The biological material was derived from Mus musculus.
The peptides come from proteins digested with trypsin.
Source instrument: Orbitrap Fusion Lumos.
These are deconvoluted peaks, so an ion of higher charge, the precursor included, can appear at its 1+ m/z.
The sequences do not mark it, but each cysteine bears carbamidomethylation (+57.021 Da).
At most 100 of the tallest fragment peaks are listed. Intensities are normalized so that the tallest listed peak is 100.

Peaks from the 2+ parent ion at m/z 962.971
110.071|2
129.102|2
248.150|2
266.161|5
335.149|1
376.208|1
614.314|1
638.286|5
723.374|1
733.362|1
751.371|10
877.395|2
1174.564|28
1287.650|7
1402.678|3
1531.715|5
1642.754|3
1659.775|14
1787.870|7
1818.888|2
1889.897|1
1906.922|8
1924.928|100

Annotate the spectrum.
335.149	y2
877.395	y7
1174.564	y10
1287.650	y11
1402.678	y12
1531.715	y13
1659.775	y14
1787.870	y15
266.161	b2
638.286	b5
751.371	b6
1642.754	y14-NH3
248.150	b2-H2O
376.208	b3-H2O
733.362	b6-H2O
723.374	a6
1924.928	p
110.071	imm. H

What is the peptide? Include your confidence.
* HKQEDIPISGWAVECR, very high